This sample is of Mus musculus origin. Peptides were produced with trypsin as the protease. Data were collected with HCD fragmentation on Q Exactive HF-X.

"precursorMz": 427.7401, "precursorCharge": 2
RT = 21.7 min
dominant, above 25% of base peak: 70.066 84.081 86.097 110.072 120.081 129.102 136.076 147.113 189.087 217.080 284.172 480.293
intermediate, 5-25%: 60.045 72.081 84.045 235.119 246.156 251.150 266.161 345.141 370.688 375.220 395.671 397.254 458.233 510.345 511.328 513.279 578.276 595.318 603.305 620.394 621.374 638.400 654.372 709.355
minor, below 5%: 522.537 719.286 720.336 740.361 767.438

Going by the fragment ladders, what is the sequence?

The precursor's neutral mass is 853.466 Da, given m/z 427.7401 and charge 2+.

y ions, from the C-terminus, starting at water plus a proton (19.018):
y1 147.113: +128.095 = K
y2 284.172: +137.059 = H
y3 397.254: +113.082 = L/I
y4 510.345: +113.091 = L/I
y5 638.400: +128.055 = Q
y6 767.438: +129.038 = E
How far from the last y ion to MH+? 87.03 = S

b series from the N-terminal end, starting value H+ (1.007):
b2 217.080: +216.073 = perhaps D + T, or E + S (order unknown)
b3 345.141: +128.061 = Q
b4 458.233: +113.092 = L/I
End of the b ladder to MH+ - H2O: 378.23 = a gap of unknown composition

The matched peptide reads SEQLLHK and has a calculated mass of 853.466 Da. Telling L from I takes more than these masses.

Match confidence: very high, 99%
Ions assigned:
a1: 60.045
imm(E-H2O): 84.045
imm(K-NH3): 84.081
imm(L/I): 86.097
imm(H): 110.072
y1-H2O: 129.102
y1: 147.113
a2: 189.087
b2: 217.080
internal-LH: 251.150
y2-H2O: 266.161
y2: 284.172
b3: 345.141
y6-H2O++: 375.220
y3: 397.254
b4: 458.233
y4: 510.345
y5-NH3: 621.374
y5: 638.400
y6: 767.438